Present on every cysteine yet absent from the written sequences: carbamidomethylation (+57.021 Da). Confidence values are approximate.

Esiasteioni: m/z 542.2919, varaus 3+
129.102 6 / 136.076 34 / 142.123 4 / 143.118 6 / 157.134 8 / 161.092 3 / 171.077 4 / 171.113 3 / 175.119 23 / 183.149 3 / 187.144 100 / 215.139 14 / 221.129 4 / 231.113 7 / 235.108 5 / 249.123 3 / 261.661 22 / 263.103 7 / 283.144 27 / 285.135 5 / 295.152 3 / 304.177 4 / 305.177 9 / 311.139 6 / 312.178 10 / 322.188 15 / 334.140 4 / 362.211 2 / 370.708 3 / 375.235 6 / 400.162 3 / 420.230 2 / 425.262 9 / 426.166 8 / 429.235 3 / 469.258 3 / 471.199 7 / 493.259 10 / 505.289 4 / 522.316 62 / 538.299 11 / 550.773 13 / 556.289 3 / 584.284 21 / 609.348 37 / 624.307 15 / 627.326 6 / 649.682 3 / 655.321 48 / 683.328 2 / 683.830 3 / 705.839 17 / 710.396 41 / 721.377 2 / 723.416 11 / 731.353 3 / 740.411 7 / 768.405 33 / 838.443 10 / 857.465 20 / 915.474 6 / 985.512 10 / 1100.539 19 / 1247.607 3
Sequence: AIHFDAIFTSPLHR
Estimated confidence: 99%
Modifications: none; Calculated monoisotopic mass: 1623.8522 Da; Share of listed intensity explained: 55%; Backbone bonds with an ion: 11 of 13; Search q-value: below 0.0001; Protein match: Alpha-ribazole-5'-phosphate phosphatase (SMUL_2092, A0AA86E322); Location: 46-59; Taxon: Sulfurospirillum multivorans; Order not shown by the fragments: A1-H3
Peak identities: 157.134 [a2], 175.119 [y1], 221.129 [int FT-CO], 231.113 [int FT-H2O], 235.108 [int FD-CO], 249.123 [int FT], 261.661 [y4²⁺], 263.103 [int FD], 285.135 [int HF], 295.152 [y2-NH3], 304.177 [b3-H2O], 305.177 [y5²⁺], 312.178 [y2], 322.188 [b3], 334.140 [int FDA], 362.211 [int IFT], 400.162 [int HFD], 420.230 [y7-H2O²⁺], 425.262 [y3], 429.235 [y7²⁺], 469.258 [b4], 471.199 [int HFDA], 505.289 [y4-NH3], 522.316 [y4], 556.289 [a5], 584.284 [b5], 609.348 [y5], 627.326 [a6], 655.321 [b6], 710.396 [y6], 740.411 [a7], 768.405 [b7], 857.465 [y7], 915.474 [b8]

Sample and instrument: The study covers Sulfurospirillum multivorans and Sulfurospirillum cavolei NBRC 109482. Conditions of this sample: material: cells; extract: crude extract, short SDS gel cleanup. Enzyme: trypsin. How were the spectra acquired? On Orbitrap Fusion, using HCD.